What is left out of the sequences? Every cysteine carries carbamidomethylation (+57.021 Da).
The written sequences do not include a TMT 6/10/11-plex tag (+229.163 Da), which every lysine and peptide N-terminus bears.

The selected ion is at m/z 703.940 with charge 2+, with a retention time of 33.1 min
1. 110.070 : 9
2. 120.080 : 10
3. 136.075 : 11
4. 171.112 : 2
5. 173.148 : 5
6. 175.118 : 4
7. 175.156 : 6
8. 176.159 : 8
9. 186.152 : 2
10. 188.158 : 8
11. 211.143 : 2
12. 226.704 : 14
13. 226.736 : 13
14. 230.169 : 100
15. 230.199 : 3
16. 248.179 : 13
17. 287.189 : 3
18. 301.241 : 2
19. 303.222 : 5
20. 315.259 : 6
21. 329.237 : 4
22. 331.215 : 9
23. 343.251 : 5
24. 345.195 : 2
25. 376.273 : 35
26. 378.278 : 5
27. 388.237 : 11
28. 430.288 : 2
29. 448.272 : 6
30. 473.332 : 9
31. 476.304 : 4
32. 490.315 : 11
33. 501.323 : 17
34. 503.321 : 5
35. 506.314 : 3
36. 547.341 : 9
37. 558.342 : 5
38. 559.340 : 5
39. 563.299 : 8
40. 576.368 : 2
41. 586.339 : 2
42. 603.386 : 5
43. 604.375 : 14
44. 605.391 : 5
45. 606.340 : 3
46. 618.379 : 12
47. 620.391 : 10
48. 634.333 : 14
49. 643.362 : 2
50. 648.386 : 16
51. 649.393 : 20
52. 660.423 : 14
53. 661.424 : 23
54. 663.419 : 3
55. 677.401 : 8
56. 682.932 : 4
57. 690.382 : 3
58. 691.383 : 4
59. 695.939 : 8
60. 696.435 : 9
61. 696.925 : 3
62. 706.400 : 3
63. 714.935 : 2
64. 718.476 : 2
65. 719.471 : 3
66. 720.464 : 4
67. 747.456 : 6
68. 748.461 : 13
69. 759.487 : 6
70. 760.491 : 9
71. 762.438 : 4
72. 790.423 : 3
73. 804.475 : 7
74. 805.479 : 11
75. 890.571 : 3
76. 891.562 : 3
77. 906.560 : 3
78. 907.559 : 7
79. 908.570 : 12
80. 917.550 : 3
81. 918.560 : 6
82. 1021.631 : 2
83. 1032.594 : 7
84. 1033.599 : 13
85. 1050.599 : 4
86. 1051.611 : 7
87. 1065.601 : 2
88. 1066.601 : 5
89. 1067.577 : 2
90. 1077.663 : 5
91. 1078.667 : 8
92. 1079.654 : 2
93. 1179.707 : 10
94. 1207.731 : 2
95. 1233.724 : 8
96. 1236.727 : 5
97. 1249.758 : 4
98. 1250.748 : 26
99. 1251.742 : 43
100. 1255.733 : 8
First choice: TGLFVGLNK
Match confidence: near certain
Modifications: only the fixed ones
Molecular formula: C60[13C]8H113N13[15N]2O16
Bonds covered: 8 of 8
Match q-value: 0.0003
Order not fixed by the main ion series: none
Fragment annotation:
- 230.169: intact tag
- 376.273: y1
- 501.323: b3
- 648.386: b4
- 660.423: y4
- 388.237: b2
- 490.315: y2
- 620.391: a4
- 120.080: imm. F
- 331.215: b1
- 804.475: b6
- 759.487: y5
- 747.456: b5
- 303.222: a1
- 917.550: b7
- 906.560: y6

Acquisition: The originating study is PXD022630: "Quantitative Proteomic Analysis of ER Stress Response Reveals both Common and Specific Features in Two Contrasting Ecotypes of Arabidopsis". The specimen is from Arabidopsis thaliana. Experimental condition: material: whole seedlings. Protease: trypsin. Instrument used: Q Exactive. Fragmentation used: HCD.